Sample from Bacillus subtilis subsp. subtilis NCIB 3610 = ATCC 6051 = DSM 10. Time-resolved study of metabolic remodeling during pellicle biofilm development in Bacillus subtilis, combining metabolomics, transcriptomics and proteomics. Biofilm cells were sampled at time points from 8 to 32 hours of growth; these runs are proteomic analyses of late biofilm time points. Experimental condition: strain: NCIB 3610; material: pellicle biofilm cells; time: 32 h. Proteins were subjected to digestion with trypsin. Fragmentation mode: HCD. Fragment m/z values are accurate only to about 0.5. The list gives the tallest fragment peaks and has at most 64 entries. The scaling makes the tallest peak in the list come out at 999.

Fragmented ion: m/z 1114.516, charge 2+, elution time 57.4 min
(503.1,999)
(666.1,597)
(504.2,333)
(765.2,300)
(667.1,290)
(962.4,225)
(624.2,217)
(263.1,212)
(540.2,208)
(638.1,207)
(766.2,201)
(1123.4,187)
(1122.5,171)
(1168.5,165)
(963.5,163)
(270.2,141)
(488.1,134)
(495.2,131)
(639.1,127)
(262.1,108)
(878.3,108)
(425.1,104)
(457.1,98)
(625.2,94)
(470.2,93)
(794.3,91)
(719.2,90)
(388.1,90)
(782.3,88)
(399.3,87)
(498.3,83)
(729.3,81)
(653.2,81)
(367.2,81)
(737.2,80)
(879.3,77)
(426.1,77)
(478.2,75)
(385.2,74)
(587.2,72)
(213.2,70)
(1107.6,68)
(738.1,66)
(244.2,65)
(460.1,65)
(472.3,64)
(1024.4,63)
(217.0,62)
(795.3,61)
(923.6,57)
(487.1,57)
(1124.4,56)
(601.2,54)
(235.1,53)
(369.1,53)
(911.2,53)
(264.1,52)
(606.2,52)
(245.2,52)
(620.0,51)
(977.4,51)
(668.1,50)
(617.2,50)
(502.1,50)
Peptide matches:
1. (-17.03)-QEFDYVIIDC(+57.02)PAGIEQGYK: 0.99
Modified residues: cyclisation to pyroglutamate on the N-terminus and carbamidomethylation on C10; Chemical formula: C101H146N22O33S; Calculated monoisotopic mass: 2227.0143 Da; Intensity explained: 55%; Backbone bonds with an ion: 11 of 18; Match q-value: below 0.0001; Order not shown by the fragments: Q1-F3, I8-D9, P11-A12, G13-I14, G17-K19
Ions assigned:
(503.1,999) b4
(666.1,597) b5
(504.2,333) b4 iso1
(765.2,300) b6
(667.1,290) b5 iso1
(962.4,225) y9
(624.2,217) y5
(263.1,212) none
(540.2,208) none
(638.1,207) a5
(766.2,201) none
(1123.4,187) none
(1122.5,171) y10
(1168.5,165) none
(963.5,163) y9 iso1
(270.2,141) none
(488.1,134) none
(495.2,131) y4
(639.1,127) none
(262.1,108) none
(878.3,108) b7
(425.1,104) none
(457.1,98) none
(625.2,94) y5 iso1
(470.2,93) none
(794.3,91) y7
(719.2,90) y6-H2O
(388.1,90) b3
(782.3,88) y14^2
(399.3,87) none
(498.3,83) none
(729.3,81) none
(653.2,81) none
(367.2,81) y3
(737.2,80) none
(879.3,77) b7 iso1
(426.1,77) none
(478.2,75) y4-NH3
(385.2,74) none
(587.2,72) none
(213.2,70) none
(1107.6,68) none
(738.1,66) none
(244.2,65) none
(460.1,65) none
(472.3,64) none
(1024.4,63) none
(217.0,62) none
(795.3,61) none
(923.6,57) none
(487.1,57) none
(1124.4,56) none
(601.2,54) none
(235.1,53) none
(369.1,53) none
(911.2,53) none
(264.1,52) none
(606.2,52) y5-H2O
(245.2,52) none
(620.0,51) none
(977.4,51) none
(668.1,50) none
(617.2,50) none
(502.1,50) none